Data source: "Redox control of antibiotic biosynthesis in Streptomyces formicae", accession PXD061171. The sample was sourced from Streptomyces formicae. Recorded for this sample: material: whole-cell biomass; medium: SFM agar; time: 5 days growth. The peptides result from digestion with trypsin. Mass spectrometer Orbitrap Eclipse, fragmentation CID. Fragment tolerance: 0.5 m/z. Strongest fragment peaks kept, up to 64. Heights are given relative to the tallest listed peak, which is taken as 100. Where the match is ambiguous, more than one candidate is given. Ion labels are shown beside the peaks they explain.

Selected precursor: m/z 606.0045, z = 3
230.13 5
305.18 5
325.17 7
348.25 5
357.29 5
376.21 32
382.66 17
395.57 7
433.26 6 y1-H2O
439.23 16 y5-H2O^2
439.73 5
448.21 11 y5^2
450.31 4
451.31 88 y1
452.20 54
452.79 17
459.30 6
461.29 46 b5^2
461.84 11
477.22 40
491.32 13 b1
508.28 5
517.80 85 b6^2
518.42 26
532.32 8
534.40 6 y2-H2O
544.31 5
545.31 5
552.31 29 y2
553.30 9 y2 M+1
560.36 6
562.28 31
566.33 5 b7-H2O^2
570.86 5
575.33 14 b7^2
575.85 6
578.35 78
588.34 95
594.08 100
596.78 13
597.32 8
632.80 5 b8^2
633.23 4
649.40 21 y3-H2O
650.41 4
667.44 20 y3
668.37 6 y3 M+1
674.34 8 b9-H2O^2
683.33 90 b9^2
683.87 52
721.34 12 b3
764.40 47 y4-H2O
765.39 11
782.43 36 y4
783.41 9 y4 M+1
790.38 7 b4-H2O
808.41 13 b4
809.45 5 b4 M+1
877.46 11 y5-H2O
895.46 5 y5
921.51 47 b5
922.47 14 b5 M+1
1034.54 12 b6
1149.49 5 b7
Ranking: {"(+304.21)-WTESLLDDTK(+304.21)": "99%"}
Monoisotopic mass: 1814.9911 Da | Error: +0.3 ppm | Matched intensity: 51% | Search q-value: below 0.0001 | From protein: Diaminobutyrate--2-oxoglutarate transaminase (KY5_5926, A0A291QHI8) | Residues: 224-233 | Species: Streptomyces formicae | Precursor neutral mass: 1814.992 Da | Order not shown by the fragments: T2-E3